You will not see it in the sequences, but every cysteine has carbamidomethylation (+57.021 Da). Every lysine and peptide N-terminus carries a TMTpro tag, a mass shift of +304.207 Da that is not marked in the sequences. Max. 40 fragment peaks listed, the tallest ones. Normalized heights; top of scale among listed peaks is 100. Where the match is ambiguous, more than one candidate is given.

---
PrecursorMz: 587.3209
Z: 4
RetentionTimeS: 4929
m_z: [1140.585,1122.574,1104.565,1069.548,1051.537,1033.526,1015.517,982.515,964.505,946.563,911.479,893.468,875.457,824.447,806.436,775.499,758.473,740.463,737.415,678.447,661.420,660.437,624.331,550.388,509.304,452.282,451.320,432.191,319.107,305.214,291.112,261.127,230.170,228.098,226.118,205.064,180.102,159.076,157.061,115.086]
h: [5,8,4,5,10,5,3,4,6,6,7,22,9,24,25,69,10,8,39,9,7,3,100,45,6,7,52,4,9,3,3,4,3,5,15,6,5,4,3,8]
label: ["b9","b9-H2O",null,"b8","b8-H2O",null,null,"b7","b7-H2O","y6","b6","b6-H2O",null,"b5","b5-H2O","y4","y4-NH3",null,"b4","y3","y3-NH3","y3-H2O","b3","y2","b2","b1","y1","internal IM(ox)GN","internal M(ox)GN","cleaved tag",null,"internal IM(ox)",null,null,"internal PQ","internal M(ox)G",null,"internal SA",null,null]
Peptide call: FGDLSSASAIM(ox)GNPQVK
Match confidence: 99%
Mods: oxidation on M11 | Calculated mass: 2345.2546 Da | Backbone bonds with an ion: 14 of 16 | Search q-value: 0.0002 | Protein match: Hemoglobin subunit beta-2 (P11517) | Taxon: Rattus norvegicus | Measured neutral mass: 2345.254 Da

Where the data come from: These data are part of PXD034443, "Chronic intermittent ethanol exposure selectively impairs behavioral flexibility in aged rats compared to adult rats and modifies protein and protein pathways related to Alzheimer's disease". The sample derives from Rattus norvegicus. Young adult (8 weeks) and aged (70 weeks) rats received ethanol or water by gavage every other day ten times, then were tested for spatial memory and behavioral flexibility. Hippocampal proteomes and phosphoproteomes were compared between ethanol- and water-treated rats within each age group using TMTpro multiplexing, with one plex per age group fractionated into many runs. Recorded for this sample: material: hippocampus; time: young adult (8 weeks old at start); tmt mix: ethanol gavage and water gavage rats; fraction: 9. Proteins were subjected to digestion with trypsin. Mass spectrometer used: Q Exactive HF.